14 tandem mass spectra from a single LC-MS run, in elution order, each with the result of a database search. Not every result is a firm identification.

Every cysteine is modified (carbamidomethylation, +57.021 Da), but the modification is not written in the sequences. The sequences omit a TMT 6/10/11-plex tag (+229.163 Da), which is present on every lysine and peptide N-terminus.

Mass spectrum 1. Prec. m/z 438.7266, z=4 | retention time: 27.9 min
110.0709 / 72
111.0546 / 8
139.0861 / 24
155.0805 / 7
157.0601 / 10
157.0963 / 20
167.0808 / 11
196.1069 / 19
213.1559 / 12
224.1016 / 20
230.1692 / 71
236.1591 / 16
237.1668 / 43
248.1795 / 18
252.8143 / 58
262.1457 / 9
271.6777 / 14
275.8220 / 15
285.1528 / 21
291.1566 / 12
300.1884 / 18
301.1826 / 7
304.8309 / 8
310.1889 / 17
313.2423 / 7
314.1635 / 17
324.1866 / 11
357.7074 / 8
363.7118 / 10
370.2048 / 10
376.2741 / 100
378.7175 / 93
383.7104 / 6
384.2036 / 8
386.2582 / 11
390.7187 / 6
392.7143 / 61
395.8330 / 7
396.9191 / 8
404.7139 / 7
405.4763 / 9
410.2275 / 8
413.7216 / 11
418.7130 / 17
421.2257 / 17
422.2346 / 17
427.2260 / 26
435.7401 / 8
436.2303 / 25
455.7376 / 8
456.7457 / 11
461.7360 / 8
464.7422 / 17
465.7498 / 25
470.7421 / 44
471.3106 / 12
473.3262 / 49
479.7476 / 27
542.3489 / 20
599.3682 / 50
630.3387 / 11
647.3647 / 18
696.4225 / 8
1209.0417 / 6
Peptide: RSSSHSSPGS[Phospho]PK
Reliability: firm, 98%
Intensity explained: 53% | Order taken from the database: R1-S4, P8-S10
Explained peaks: 110.0709 H immonium, 155.0805 int. PG, 230.1692 tag ion, 237.1668 y2^2, 262.1457 b5^3, 271.6777 y3-H3PO4^2, 291.1566 b6^3, 300.1884 y4-H3PO4^2, 324.1866 b4^2, 376.2741 y1, 383.7104 b5-H2O^2, 384.2036 b5-NH3^2, 392.7143 b5^2, 427.2260 b6-H2O^2, 436.2303 b6^2, 470.7421 b7-H2O^2, 473.3262 y2, 479.7476 b7^2, 542.3489 y3-H3PO4, 599.3682 y4-H3PO4, 630.3387 b4-NH3, 647.3647 b4, 696.4225 y5-H3PO4

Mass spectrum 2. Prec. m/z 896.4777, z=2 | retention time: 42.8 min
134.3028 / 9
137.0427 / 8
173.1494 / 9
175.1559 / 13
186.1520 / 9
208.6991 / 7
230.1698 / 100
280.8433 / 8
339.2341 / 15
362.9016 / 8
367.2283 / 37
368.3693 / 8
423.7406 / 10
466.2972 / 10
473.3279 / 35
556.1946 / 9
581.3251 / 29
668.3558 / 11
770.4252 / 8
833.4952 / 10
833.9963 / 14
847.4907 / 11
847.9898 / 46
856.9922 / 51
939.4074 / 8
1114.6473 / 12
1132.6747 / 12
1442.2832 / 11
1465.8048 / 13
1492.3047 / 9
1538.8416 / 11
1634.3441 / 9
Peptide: HVDSLSQRS[Phospho]PK
Reliability: fair, 70%
Lower-ranked matches: HVDSLS[Phospho]QRSPK (speculative, 25%)
Explained peaks, assuming the first: 230.1698 tag ion, 339.2341 a1, 367.2283 b1, 466.2972 b2, 473.3279 y2, 581.3251 b3, 668.3558 b4, 847.4907 prec-H3PO4^2

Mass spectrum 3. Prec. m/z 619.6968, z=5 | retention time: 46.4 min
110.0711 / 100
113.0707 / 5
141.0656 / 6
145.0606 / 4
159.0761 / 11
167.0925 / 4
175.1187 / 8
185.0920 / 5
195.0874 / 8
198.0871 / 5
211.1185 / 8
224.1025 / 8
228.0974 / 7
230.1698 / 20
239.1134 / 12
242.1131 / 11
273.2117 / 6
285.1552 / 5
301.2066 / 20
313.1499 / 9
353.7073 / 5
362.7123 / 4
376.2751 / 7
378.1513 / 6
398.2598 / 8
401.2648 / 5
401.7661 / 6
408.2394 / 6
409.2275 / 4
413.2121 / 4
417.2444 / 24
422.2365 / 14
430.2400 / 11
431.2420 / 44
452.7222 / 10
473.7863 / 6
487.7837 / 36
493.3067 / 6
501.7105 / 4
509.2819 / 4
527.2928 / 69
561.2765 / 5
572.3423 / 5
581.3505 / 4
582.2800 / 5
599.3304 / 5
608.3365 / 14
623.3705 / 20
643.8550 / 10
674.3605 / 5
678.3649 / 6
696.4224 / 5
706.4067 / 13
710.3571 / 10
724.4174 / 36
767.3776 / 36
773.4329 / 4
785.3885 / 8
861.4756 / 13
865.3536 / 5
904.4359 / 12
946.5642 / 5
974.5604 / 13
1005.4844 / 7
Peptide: APPQTHLPSGASSGTGSASATHGGGS[Phospho]PPGTR
Reliability: firm, 99%
Intensity explained: 84% | Order taken from the database: P3-Q4, P8-G10, S12-T21, G23-S26, P28-T30
Explained peaks: 110.0711 H immonium, 141.0656 int. AS-H2O, 145.0606 int. SG, 159.0761 int. AS, 167.0925 int. HG-CO, 175.1187 y1, 185.0920 int. PS, 195.0874 int. HG, 211.1185 int. TH-CO, 224.1025 int. PSG-H2O, 230.1698 tag ion, 239.1134 int. TH, 242.1131 int. PSG, 273.2117 a1, 301.2066 b1, 313.1499 int. PSGA, 398.2598 b2, 413.2121 y4-NH3, 422.2365 b6-H2O^2, 430.2400 y4, 431.2420 b6^2, 452.7222 y10-H3PO4^2, 487.7837 b7^2, 501.7105 y10^2, 509.2819 y5-H2O, 527.2928 y5, 561.2765 int. PPQTH, 582.2800 y13-H3PO4^2, 599.3304 b10-H2O^2, 608.3365 b10^2, 623.3705 b4, 643.8550 b11^2, 674.3605 int. PPQTHL, 678.3649 b12-H2O^2, 696.4224 a5, 706.4067 b5-H2O, 710.3571 y8-H3PO4, 724.4174 b5, 767.3776 y9-H3PO4, 861.4756 b6, 865.3536 y9, 904.4359 y10-H3PO4, 946.5642 a7, 974.5604 b7, 1005.4844 y11-H3PO4

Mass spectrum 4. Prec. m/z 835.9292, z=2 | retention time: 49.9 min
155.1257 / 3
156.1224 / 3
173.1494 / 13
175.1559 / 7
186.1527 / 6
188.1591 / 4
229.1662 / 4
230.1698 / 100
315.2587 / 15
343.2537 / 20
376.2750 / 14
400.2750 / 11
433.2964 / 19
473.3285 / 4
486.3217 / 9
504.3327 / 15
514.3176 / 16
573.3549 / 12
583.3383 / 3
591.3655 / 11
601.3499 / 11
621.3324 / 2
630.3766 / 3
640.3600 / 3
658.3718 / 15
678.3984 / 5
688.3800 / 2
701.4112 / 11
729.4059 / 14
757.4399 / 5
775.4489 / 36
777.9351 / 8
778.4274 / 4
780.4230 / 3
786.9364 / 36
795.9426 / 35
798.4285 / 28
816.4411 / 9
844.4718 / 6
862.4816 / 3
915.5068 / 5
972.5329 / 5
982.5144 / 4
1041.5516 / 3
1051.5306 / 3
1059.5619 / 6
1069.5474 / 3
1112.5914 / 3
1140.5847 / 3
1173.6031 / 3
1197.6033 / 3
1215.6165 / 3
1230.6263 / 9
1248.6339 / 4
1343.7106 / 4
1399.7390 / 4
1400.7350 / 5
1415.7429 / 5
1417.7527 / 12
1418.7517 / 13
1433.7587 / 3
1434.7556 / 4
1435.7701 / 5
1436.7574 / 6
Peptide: LGNSGAS[Phospho]PSSAGK
Reliability: firm, 99%
Intensity explained: 71% | Order taken from the database: none
Explained peaks: 230.1698 tag ion, 315.2587 a1, 343.2537 b1, 376.2750 y1, 400.2750 b2, 433.2964 y2, 486.3217 a3, 504.3327 y3, 514.3176 b3, 573.3549 y4-H2O, 583.3383 b4-H2O, 591.3655 y4, 601.3499 b4, 630.3766 a5, 640.3600 b5-H2O, 658.3718 b5, 678.3984 y5, 701.4112 a6, 729.4059 b6, 757.4399 y6-H2O, 775.4489 y6, 786.9364 prec-H3PO4^2, 798.4285 b7-H3PO4, 844.4718 y7-H3PO4, 915.5068 y8-H3PO4, 972.5329 y9-H3PO4, 982.5144 b9-H3PO4, 1059.5619 y10-H3PO4, 1069.5474 b10-H3PO4, 1140.5847 b11-H3PO4, 1173.6031 y11-H3PO4, 1197.6033 b12-H3PO4, 1230.6263 y12-H3PO4

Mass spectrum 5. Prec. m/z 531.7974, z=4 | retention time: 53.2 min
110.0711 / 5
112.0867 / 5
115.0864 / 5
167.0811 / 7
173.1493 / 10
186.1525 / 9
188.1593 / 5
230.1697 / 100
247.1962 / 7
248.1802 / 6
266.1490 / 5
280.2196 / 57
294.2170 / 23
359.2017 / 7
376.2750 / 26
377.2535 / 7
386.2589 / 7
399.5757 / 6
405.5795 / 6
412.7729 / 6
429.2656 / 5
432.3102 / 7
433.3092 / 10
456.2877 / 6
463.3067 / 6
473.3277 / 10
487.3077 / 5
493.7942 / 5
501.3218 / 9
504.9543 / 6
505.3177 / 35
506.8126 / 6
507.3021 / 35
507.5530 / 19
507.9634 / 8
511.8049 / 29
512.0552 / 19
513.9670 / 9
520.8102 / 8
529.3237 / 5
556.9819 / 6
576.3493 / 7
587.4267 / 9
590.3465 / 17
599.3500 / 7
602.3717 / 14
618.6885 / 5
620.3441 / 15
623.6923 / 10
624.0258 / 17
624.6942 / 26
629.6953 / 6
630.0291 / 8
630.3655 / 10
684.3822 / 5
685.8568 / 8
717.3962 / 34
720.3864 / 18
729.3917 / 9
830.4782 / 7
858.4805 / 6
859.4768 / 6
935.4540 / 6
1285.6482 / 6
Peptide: KPS[Phospho]ASERLPDEK
Reliability: good, 90%
Lower-ranked matches: KPSAS[Phospho]ERLPDEK (speculative, 5%)
Intensity explained: 45% | Order taken from the database: P2-E6
Explained peaks, assuming the first: 112.0867 R-NH3 immonium, 230.1697 tag ion, 294.2170 b1^2, 359.2017 y4^2, 376.2750 y1, 377.2535 b3-H3PO4^2, 412.7729 b4-H3PO4^2, 456.2877 b5-H3PO4^2, 487.3077 y2-H2O, 493.7942 y6^2, 505.3177 y2, 507.3021 prec-H3PO4^4, 507.5530 prec-H3PO4^4 isotope, 520.8102 b6-H3PO4^2, 587.4267 b1, 620.3441 y3, 717.3962 y4, 720.3864 y11-H3PO4^2, 830.4782 y5

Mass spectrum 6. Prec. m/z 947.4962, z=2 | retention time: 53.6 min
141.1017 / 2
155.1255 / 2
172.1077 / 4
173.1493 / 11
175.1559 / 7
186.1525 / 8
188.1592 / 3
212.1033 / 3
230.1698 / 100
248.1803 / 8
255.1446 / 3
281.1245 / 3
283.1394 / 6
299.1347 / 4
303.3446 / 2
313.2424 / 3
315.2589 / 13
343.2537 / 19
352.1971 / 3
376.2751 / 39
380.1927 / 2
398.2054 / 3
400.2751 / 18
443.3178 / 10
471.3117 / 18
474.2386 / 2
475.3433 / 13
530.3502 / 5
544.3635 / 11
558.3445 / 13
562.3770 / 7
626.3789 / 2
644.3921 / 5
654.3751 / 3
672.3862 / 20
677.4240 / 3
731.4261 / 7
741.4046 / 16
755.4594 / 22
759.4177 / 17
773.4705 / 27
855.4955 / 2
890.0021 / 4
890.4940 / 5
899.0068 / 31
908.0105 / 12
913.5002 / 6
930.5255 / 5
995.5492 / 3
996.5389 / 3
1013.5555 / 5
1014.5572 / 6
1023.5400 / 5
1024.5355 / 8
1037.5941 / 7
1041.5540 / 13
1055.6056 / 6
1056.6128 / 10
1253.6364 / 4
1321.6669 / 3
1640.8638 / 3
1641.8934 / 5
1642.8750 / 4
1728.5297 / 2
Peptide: LGASNSPGQPNS[Phospho]VK
Reliability: fair, 80%
Lower-ranked matches: LGASNS[Phospho]PGQPNSVK (speculative, 20%)
Explained peaks, assuming the first: 212.1033 int. PN, 230.1698 tag ion, 281.1245 int. NSP-H2O, 283.1394 int. PGQ, 299.1347 int. NSP, 315.2589 a1, 343.2537 b1, 376.2751 y1, 380.1927 int. PGQP, 400.2751 b2, 443.3178 a3, 471.3117 b3, 475.3433 y2, 530.3502 a4, 544.3635 y3-H3PO4, 558.3445 b4, 644.3921 a5, 654.3751 b5-H2O, 672.3862 b5, 731.4261 a6, 741.4046 b6-H2O, 755.4594 y5-H3PO4, 759.4177 b6, 913.5002 b8, 1013.5555 a9, 1014.5572 a9 isotope, 1023.5400 b9-H2O, 1037.5941 y8-H3PO4, 1041.5540 b9, 1321.6669 b12-H3PO4

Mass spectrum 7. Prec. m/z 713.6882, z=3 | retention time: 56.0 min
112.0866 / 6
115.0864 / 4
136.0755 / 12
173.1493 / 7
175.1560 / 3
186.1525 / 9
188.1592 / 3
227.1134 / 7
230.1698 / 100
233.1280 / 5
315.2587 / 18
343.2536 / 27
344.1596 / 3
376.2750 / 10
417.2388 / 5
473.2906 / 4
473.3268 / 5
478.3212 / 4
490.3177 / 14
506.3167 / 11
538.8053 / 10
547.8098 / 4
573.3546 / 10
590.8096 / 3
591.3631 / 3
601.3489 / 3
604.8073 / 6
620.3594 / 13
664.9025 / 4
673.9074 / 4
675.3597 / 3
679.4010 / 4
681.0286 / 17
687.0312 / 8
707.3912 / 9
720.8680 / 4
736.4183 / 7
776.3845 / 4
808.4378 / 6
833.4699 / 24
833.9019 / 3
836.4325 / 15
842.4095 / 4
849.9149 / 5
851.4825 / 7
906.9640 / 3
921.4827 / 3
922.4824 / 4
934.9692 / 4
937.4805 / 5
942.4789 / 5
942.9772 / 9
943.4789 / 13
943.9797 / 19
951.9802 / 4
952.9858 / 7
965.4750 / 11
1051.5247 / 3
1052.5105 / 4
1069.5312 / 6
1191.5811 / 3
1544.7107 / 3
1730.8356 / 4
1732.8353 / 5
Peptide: LYNSEESRPYT[Phospho]NK
Reliability: firm, 99%
Intensity explained: 67% | Order taken from the database: P9-T11
Explained peaks: 112.0866 R-NH3 immonium, 136.0755 Y immonium, 230.1698 tag ion, 315.2587 a1, 343.2536 b1, 376.2750 y1, 417.2388 y5-H3PO4^2, 473.2906 y2-NH3, 478.3212 a2, 490.3177 y2, 506.3167 b2, 538.8053 y7-H3PO4^2, 573.3546 y3-H3PO4, 604.8073 b8^2, 620.3594 b3, 679.4010 a4, 681.0286 prec-H3PO4^3, 707.3912 b4, 736.4183 y4-H3PO4, 776.3845 b11-H3PO4^2, 808.4378 a5, 833.4699 y5-H3PO4, 836.4325 b5, 849.9149 y12-H3PO4^2, 937.4805 a6, 965.4750 b6, 1052.5105 b7, 1069.5312 y6-H2O, 1191.5811 b8-NH3

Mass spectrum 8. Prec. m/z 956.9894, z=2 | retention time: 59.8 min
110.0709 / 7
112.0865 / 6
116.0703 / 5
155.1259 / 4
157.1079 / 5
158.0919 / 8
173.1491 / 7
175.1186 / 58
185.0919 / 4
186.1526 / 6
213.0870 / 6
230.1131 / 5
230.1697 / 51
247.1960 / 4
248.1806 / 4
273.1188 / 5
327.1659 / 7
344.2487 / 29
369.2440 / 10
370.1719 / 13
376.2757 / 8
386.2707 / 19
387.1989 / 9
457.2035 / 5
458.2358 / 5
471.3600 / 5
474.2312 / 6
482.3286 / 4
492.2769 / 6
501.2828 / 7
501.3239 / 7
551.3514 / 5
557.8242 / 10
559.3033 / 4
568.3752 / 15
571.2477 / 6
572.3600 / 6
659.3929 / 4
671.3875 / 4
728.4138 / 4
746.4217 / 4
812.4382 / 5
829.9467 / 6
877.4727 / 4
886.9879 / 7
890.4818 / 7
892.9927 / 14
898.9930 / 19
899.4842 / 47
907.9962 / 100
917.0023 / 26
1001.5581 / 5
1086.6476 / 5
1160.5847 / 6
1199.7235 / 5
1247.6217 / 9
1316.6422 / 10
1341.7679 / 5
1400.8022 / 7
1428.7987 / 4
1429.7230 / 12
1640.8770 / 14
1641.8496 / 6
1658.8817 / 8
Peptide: RLS[Phospho]SSSATLLNSPDR
Reliability: good, 95%
Intensity explained: 58% | Order taken from the database: L2-S3, S5-N11, P13-D14
Explained peaks: 112.0865 R-NH3 immonium, 157.1079 y1-H2O, 158.0919 y1-NH3, 175.1186 y1, 185.0919 int. SP, 213.0870 int. PD, 230.1697 tag ion, 273.1188 y2-NH3, 370.1719 y3-NH3, 386.2707 b1, 387.1989 y3, 457.2035 y4-NH3, 471.3600 a2, 474.2312 y4, 482.3286 b2-NH3, 501.2828 b8-H3PO4^2, 557.8242 b9-H3PO4^2, 568.3752 b3-H3PO4, 571.2477 y5-NH3, 671.3875 b11-H3PO4^2, 907.9962 prec-H3PO4^2, 1001.5581 b8-H3PO4, 1160.5847 y11, 1247.6217 y12, 1316.6422 y13-H3PO4, 1341.7679 b11-H3PO4, 1428.7987 b12-H3PO4, 1429.7230 y14-H3PO4, 1640.8770 b14-H3PO4

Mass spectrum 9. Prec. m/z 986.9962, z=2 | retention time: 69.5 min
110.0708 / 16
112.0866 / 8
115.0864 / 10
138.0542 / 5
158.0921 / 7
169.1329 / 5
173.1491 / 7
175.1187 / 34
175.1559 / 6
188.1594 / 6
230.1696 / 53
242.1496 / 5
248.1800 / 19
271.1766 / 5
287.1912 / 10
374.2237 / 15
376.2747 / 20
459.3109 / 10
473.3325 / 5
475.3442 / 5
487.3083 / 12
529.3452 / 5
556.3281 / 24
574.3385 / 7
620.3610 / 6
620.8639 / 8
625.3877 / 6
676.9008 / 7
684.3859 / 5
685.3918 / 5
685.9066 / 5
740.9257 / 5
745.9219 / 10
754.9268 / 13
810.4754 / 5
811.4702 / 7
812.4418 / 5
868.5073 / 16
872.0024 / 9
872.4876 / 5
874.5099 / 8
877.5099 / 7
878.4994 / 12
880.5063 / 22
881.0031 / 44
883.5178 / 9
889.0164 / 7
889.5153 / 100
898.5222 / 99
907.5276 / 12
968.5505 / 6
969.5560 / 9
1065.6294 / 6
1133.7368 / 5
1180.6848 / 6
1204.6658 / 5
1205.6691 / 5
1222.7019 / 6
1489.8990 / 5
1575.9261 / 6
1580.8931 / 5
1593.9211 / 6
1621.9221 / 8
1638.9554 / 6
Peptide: GSLS[Phospho]PRSPVSS[Phospho]LQIR
Reliability: speculative, 35%
Lower-ranked matches: GSLSPRS[Phospho]PVSS[Phospho]LQIR (speculative, 35%); GSLS[Phospho]PRSPVS[Phospho]SLQIR (speculative, 10%); GSLSPRS[Phospho]PVS[Phospho]SLQIR (speculative, 10%)
Explained peaks, assuming the first: 112.0866 R-NH3 immonium, 158.0921 y1-NH3, 175.1187 y1, 230.1696 tag ion, 271.1766 y2-NH3, 287.1912 b1, 374.2237 b2, 459.3109 a3, 487.3083 b3, 529.3452 y4, 556.3281 b4-H3PO4, 685.3918 y6-H3PO4, 968.5505 y9-H3PO4

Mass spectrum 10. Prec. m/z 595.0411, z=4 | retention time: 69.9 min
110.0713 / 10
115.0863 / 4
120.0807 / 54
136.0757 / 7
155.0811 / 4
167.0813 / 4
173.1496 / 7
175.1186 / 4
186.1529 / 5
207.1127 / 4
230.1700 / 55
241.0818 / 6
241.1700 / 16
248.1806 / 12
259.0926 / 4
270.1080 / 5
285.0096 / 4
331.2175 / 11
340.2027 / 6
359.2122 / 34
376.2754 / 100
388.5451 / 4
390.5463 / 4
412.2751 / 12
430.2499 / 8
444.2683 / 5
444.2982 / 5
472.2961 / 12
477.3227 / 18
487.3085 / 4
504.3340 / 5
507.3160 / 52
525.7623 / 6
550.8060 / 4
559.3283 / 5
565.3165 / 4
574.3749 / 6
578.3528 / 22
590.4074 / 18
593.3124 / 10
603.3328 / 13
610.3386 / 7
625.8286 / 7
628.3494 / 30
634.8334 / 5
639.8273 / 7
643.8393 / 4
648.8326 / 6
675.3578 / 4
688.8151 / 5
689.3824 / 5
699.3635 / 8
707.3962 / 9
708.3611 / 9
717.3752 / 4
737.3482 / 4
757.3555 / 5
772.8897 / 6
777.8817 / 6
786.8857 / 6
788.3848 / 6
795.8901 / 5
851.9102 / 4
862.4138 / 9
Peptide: EISS[Phospho]PARPCSFEEAMK
Reliability: good, 95%
Intensity explained: 59% | Order taken from the database: S4-P5, A6-R7, P8-E12
Explained peaks: 120.0807 F immonium, 230.1700 tag ion, 241.0818 int. EE-H2O, 259.0926 int. EE, 331.2175 a1, 359.2122 b1, 376.2754 y1, 444.2982 a2, 472.2961 b2, 507.3160 y2, 525.7623 b7^2, 559.3283 b3, 578.3528 y3, 628.3494 b4-H3PO4, 648.8326 b10-H3PO4^2, 688.8151 b10-H2O^2, 689.3824 y4-H2O, 707.3962 y4, 777.8817 y11^2, 786.8857 b12-H3PO4^2

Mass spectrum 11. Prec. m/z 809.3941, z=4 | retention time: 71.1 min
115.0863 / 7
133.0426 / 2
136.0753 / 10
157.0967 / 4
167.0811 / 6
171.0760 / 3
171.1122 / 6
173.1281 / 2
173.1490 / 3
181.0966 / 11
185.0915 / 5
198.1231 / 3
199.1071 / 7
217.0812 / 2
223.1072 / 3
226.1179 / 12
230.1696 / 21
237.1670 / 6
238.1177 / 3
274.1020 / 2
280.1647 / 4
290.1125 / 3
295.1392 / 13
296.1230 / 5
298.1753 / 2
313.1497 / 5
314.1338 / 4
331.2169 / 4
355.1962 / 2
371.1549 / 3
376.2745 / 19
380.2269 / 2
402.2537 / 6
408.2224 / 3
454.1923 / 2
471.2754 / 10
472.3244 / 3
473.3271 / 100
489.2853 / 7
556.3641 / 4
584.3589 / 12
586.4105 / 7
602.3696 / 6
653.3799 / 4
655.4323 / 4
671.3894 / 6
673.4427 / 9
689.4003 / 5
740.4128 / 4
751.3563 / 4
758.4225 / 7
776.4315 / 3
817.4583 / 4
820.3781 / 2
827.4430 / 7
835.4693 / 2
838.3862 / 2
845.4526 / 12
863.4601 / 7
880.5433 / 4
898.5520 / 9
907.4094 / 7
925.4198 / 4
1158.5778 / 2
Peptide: TASISSS[Phospho]PSEGTPTVGSYGCTPQSLPK
Reliability: speculative, 25%
Lower-ranked matches: TASISSSPSEGT[Phospho]PTVGSYGCTPQSLPK (speculative, 25%); TASISSSPSEGTPTVGSYGCT[Phospho]PQSLPK (speculative, 20%); TASISSSPS[Phospho]EGTPTVGSYGCTPQSLPK (speculative, 10%)
Explained peaks, assuming the first: 133.0426 C(cam) immonium, 136.0753 Y immonium, 157.0967 int. VG, 167.0811 int. PS-H2O, 171.1122 int. TP-CO, 181.0966 int. TP-H2O, 185.0915 int. PS, 198.1231 int. PQ-CO, 199.1071 int. TP, 217.0812 int. SE, 226.1179 int. PQ, 230.1696 tag ion, 237.1670 y2^2, 274.1020 int. SEG, 280.1647 int. PTV-H2O, 295.1392 int. PQS-H2O, 296.1230 int. PSE-H2O, 298.1753 int. PTV, 313.1497 int. PQS, 314.1338 int. PSE, 331.2169 b1, 355.1962 int. PTVG, 371.1549 int. PSEG, 376.2745 y1, 402.2537 b2, 471.2754 b3-H2O, 473.3271 y2, 489.2853 b3, 584.3589 b4-H2O, 586.4105 y3, 602.3696 b4, 655.4323 y4-H2O, 671.3894 b5-H2O, 673.4427 y4, 689.4003 b5, 758.4225 b6-H2O, 776.4315 b6, 845.4526 b7-H3PO4, 880.5433 y6-H2O, 898.5520 y6, 925.4198 b7-H2O, 1158.5778 b10-H3PO4

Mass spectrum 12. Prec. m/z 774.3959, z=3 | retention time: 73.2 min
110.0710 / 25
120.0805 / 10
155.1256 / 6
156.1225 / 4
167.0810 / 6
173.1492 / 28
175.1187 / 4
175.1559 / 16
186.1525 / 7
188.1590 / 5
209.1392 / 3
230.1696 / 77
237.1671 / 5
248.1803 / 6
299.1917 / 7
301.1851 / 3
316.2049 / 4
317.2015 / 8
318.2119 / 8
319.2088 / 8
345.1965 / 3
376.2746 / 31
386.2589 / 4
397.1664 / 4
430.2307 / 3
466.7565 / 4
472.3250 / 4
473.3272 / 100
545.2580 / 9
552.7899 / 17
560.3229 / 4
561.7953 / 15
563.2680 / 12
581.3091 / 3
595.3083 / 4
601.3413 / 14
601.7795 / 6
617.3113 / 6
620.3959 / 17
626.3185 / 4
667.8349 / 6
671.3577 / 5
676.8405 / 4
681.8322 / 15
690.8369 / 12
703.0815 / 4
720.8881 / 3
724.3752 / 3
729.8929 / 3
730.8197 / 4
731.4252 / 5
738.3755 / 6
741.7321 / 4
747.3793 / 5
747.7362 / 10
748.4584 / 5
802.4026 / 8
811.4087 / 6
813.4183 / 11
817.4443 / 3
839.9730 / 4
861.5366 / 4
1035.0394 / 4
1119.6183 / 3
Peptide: S[Phospho]MDKSDEELQFPK
Reliability: good, 90%
Lower-ranked matches: SMDKS[Phospho]DEELQFPK (speculative, 10%)
Intensity explained: 54% | Order taken from the database: M2-D3, K4-D6
Explained peaks, assuming the first: 120.0805 F immonium, 230.1696 tag ion, 237.1671 y2^2, 376.2746 y1, 397.1664 b1, 430.2307 b2-H3PO4, 473.3272 y2, 545.2580 b3-H3PO4, 552.7899 b6-H3PO4^2, 560.3229 int. DKS, 601.7795 b6^2, 617.3113 b7-H3PO4^2, 620.3959 y3, 681.8322 b8-H3PO4^2, 730.8197 b8^2, 731.4252 y4-NH3, 738.3755 b9-H3PO4^2, 741.7321 prec-H3PO4^3, 748.4584 y4, 802.4026 b10-H3PO4^2, 839.9730 y10^2, 861.5366 y5, 1119.6183 y7

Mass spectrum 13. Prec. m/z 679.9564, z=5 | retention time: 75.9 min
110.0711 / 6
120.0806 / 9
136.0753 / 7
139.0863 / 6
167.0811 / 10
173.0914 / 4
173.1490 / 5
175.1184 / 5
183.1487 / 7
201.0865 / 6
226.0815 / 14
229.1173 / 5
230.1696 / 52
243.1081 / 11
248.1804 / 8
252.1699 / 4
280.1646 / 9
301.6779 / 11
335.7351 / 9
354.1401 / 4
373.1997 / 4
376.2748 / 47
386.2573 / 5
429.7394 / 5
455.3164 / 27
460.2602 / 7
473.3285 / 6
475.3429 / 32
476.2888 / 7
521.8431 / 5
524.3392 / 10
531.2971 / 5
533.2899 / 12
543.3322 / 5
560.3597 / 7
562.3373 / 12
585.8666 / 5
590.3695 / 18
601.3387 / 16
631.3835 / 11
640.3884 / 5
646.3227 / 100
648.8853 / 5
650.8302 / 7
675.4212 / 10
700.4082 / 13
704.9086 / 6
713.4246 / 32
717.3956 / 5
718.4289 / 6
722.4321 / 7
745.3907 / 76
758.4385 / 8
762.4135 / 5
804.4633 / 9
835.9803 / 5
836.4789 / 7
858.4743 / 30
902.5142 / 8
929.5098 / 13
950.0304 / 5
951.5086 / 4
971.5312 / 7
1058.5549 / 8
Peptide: TEADVLAENQVLDSSAPKS[Phospho]PSQDVK
Reliability: good, 95%
Intensity explained: 64% | Order taken from the database: T1-E2, N9-A16, P17-S19, P20-S21
Explained peaks: 173.0914 int. EA-CO, 201.0865 int. EA, 229.1173 int. LD, 230.1696 tag ion, 243.1081 int. NQ, 376.2748 y1, 455.3164 int. PK, 460.2602 b2, 475.3429 y2, 531.2971 b3, 590.3695 y3, 646.3227 b4, 713.4246 y9-H3PO4^2, 717.3956 a5, 718.4289 y4, 745.3907 b5, 762.4135 y9^2, 835.9803 y12-H3PO4^2, 836.4789 y12-H3PO4^2 isotope, 858.4743 b6, 902.5142 y6, 929.5098 b7, 950.0304 y14-H3PO4^2, 971.5312 y7-H3PO4, 1058.5549 b8

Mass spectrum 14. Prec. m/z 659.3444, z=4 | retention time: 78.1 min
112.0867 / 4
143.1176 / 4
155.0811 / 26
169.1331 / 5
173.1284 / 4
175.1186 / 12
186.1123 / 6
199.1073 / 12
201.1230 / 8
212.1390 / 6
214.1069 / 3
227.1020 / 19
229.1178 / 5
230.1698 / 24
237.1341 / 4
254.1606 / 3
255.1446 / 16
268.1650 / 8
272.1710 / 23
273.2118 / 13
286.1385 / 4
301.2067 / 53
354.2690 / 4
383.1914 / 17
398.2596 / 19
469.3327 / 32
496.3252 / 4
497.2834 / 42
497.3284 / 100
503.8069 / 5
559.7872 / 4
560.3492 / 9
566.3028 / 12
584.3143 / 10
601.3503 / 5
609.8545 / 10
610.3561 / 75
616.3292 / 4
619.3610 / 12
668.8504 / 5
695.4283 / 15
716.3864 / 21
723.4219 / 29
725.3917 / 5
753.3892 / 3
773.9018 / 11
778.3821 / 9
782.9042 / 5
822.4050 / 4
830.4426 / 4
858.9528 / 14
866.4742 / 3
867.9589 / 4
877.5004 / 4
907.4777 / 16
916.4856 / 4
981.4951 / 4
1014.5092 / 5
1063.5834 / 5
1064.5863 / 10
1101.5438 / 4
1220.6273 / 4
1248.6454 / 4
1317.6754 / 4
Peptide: APVPEPGLDLSLSPRPDS[Phospho]PQPR
Reliability: fair, 75%
Lower-ranked matches: APVPEPGLDLSLS[Phospho]PRPDSPQPR (speculative, 25%)
Explained peaks, assuming the first: 112.0867 R-NH3 immonium, 155.0811 int. PG, 173.1284 int. LS-CO, 175.1186 y1, 199.1073 int. PE-CO, 201.1230 int. LS, 227.1020 int. PE, 229.1178 int. LD, 230.1698 tag ion, 254.1606 y2-H2O, 255.1446 y2-NH3, 268.1650 int. PGL, 272.1710 y2, 273.2118 a1, 286.1385 int. GLD, 301.2067 b1, 383.1914 int. PGLD, 398.2596 b2, 469.3327 a3, 497.2834 y4, 497.3284 b3, 559.7872 y10-H3PO4^2, 566.3028 y5-H3PO4, 616.3292 y11-H3PO4^2, 695.4283 a5, 716.3864 y13-H3PO4^2, 723.4219 b5, 773.9018 y14-H3PO4^2, 778.3821 y7-H3PO4, 830.4426 y15-H3PO4^2, 858.9528 y16-H3PO4^2, 877.5004 b7, 907.4777 y17-H3PO4^2, 1317.6754 prec^2

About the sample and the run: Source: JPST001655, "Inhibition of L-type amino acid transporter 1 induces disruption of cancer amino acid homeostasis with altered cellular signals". Organism: Homo sapiens. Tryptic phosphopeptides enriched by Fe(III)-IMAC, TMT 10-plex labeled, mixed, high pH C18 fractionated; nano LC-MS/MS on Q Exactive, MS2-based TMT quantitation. Digestion was done with trypsin. The instrument used was Q Exactive.